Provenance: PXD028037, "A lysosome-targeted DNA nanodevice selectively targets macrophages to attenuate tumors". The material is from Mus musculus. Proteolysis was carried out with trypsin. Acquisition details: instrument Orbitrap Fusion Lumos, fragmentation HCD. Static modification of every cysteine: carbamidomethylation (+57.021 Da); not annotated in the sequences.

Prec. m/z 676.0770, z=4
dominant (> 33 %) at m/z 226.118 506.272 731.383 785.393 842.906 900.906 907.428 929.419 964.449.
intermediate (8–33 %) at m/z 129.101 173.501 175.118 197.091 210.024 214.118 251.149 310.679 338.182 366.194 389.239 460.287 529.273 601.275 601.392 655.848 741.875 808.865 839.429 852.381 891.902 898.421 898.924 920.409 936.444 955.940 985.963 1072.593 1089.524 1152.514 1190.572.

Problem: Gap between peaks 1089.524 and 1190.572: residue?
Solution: Observed difference: 101.048. Matching residue: threonine (T). Residue mass: 101.048.

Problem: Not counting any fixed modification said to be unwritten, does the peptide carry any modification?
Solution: Negative.

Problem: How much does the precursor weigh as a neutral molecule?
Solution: The m/z less the proton mass (1.00728), all multiplied by 4, is 2700.279 Da.

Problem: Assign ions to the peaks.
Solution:
m/z 175.12: y1 +R
m/z 460.29: y4 +SVV
m/z 839.43: y7 +YSE
m/z 1089.52: y9 +SY
m/z 1190.57: y10 +T
m/z 808.87: y14++
m/z 852.38: y15++ +S
m/z 900.91: y16++ +P
m/z 929.42: y17++ +G
m/z 985.96: y18++ +L
m/z 251.15: b2 +HL
m/z 338.18: b3 +S
m/z 506.27: b5 +PA
m/z 731.38: b7 +PQ
m/z 366.19: b7++
m/z 891.90: y16-H2O++
m/z 920.41: y17-H2O++
m/z 226.12: int PQ

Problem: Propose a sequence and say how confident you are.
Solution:
  HLSPAPQLGPSSDSHTSYYSESVVR - 99%